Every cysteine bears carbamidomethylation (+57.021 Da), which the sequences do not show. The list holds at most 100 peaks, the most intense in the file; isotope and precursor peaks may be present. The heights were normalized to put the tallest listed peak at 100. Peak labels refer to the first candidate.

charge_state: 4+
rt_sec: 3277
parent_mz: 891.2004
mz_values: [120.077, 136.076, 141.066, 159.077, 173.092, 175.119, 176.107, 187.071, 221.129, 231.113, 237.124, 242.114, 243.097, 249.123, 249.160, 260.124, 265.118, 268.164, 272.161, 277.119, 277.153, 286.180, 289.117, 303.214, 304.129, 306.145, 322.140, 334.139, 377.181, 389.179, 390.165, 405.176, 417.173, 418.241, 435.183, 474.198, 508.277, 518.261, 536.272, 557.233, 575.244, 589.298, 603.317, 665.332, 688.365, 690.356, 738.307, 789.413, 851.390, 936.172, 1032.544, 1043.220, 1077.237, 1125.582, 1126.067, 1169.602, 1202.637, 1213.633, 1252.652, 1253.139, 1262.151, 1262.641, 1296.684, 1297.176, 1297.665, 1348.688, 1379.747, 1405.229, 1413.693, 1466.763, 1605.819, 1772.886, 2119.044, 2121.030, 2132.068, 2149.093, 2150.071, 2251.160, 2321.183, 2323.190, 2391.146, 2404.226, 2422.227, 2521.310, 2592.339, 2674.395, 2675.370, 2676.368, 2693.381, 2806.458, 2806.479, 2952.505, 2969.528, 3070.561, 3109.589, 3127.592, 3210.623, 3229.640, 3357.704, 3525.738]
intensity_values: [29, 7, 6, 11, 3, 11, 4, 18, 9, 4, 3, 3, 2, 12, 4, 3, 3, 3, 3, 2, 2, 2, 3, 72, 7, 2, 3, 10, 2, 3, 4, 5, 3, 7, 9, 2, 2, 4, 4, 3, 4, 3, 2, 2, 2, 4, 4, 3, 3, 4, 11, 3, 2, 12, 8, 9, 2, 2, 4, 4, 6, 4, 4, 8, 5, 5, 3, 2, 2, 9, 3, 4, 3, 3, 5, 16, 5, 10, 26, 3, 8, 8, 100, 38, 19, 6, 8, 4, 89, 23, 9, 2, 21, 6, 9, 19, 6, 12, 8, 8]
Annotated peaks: 175.119 (y1 +R) | 303.214 (y2 +K) | 789.413 (y14++) | 2149.093 (y19) | 1125.582 (y20++ +T) | 2321.183 (y21 +A) | 2422.227 (y22 +T) | 2521.310 (y23 +V) | 2592.339 (y24 +A) | 1296.684 (y24++) | 2693.381 (y25 +T) | 2806.479 (y26 +I) | 936.172 (y26+++) | 2969.528 (y27 +Y) | 3070.561 (y28 +T) | 3127.592 (y29 +G) | 1043.220 (y29+++) | 187.071 (b2 +GE) | 334.139 (b3 +F) | 435.183 (b4 +T) | 2132.068 (y19-NH3) | 2404.226 (y22-H2O) | 1252.652 (y23-NH3++) | 2952.505 (y27-NH3) | 3109.589 (y29-H2O) | 3210.623 (y30-H2O) | 1605.819 (y30-H2O++) | 3357.704 (y31-H2O) | 417.173 (b4-H2O) | 474.198 (b5-H2O) | 575.244 (b6-H2O) | 738.307 (b7-H2O) | 851.390 (b8-H2O) | 159.077 (a2) | 306.145 (a3) | 173.092 (TA internal) | 221.129 (FT-CO internal) | 231.113 (FT-H2O internal) | 237.124 (TY-CO internal) | 242.114 (TGT-H2O internal) | 249.123 (FT internal) | 249.160 (YI-CO internal) | 260.124 (TGT internal) | 265.118 (TY internal) | 272.161 (TAV internal) | 277.119 (EF internal) | 277.153 (YI internal) | 304.129 (GTY-H2O internal) | 322.140 (GTY internal) | 136.076 (immonium Y) | 1297.176 (y24++ 13C)
Likeliest peptide: GEFTGTYITAVTATSNEIKESPLHGTQNTIN(-17.03)KR (prob. 25%); GEFTGTYITAVTATSNEIKESPLHGTQN(-17.03)TINKR (prob. 25%); GEFTGTYITAVTATSNEIKESPLHGTQ(-17.03)NTINKR (prob. 15%); GEFTGTYITAVTATSN(-17.03)EIKESPLHGTQNTINKR (prob. 5%)
The doubt is over which residue is modified.

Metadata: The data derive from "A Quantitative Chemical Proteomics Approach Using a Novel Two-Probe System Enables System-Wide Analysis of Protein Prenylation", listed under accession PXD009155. Organisms in this study: Homo sapiens and Mus musculus. Digestion was done with trypsin. Instrument of acquisition: Q Exactive.